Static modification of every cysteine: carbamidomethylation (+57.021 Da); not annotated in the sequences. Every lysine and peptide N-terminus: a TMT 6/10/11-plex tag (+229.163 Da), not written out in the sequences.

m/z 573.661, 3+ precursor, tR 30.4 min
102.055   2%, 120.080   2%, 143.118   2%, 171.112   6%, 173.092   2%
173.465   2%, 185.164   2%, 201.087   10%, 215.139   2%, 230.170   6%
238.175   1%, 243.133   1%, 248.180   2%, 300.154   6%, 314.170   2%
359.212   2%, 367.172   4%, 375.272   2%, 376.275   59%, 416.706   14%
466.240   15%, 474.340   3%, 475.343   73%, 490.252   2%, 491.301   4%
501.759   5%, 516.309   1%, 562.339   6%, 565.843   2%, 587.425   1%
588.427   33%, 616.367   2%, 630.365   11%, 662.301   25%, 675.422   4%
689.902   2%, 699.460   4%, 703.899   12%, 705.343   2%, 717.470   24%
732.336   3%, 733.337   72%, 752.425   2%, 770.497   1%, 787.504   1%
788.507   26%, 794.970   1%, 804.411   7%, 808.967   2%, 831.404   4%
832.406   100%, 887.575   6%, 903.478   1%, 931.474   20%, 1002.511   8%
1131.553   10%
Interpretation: EMGDAVVAELVK (firm, 99%)
Molecular formula: C70[13C]8H133N15[15N]2O23S | Intensity explained: 82% | Bonds covered: 10 of 11 | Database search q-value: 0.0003 | Protein match: 3-isopropylmalate dehydrogenase (CTHT_0023800, G0S522) | Protein's organism: Chaetomium thermophilum | Order not fixed by the main ion series: G3-D4
Peak identities:
102.055   2% [Imm-E], 120.080   2% [unknown], 143.118   2% [internal AV-CO], 171.112   6% [internal AV], 173.092   2% [internal AE-CO]
173.465   2% [unknown], 185.164   2% [unknown], 201.087   10% [internal AE], 215.139   2% [internal EL-CO], 230.170   6% [intact tag]
238.175   1% [y2²⁺], 243.133   1% [internal EL], 248.180   2% [unknown], 300.154   6% [internal VAE], 314.170   2% [internal AEL]
359.212   2% [b1], 367.172   4% [unknown], 375.272   2% [unknown], 376.275   59% [y1], 416.706   14% [unknown]
466.240   15% [unknown], 474.340   3% [unknown], 475.343   73% [y2], 490.252   2% [b2], 491.301   4% [unknown]
501.759   5% [unknown], 516.309   1% [unknown], 562.339   6% [unknown], 565.843   2% [unknown], 587.425   1% [unknown]
588.427   33% [y3], 616.367   2% [unknown], 630.365   11% [unknown], 662.301   25% [b4], 675.422   4% [unknown]
689.902   2% [unknown], 699.460   4% [y4-H2O], 703.899   12% [unknown], 705.343   2% [a5], 717.470   24% [y4]
732.336   3% [unknown], 733.337   72% [b5], 752.425   2% [unknown], 770.497   1% [y5-H2O], 787.504   1% [unknown]
788.507   26% [y5], 794.970   1% [unknown], 804.411   7% [a6], 808.967   2% [unknown], 831.404   4% [unknown]
832.406   100% [b6], 887.575   6% [y6], 903.478   1% [a7], 931.474   20% [b7], 1002.511   8% [b8]
1131.553   10% [b9]

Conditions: Sample organism: Thermochaetoides thermophila. Sample details: strain: CGMCC 3.17990; material: mycelium; medium: CCM medium; time: 3 days growth; temperature: 30, 50 and 55 °C mixed in one TMT set; fraction: 12. Proteolysis: trypsin. Fragmentation was carried out by HCD, with Q Exactive Plus as the instrument.